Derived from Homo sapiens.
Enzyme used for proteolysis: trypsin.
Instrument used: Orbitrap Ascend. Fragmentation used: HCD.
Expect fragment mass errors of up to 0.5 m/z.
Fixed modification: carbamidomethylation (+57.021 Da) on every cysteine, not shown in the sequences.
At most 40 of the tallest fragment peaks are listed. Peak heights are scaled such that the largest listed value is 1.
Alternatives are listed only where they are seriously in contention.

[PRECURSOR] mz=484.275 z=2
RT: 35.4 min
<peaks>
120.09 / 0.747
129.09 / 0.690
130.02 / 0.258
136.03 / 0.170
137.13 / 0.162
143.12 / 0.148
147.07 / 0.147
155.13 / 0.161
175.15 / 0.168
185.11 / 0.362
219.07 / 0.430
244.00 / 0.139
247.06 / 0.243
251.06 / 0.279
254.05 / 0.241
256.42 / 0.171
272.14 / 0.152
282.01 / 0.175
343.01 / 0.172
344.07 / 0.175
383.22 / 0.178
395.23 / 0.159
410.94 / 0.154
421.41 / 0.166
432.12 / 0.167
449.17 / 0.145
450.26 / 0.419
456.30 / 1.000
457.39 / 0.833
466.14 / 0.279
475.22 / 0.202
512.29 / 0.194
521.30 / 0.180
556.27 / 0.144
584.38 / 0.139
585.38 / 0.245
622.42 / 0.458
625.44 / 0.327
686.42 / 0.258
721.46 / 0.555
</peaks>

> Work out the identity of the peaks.
185.11 is y1, 383.22 is y3, 512.29 is y4, 143.12 is b2, 456.30 is b5, 585.38 is b6, 686.42 is b7, 475.22 is precursor-H2O^2

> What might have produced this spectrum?
1) AAVLTETPR(+10) | probable

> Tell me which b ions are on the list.
b2, b5, b6 and b7.

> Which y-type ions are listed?
y1, y3 and y4.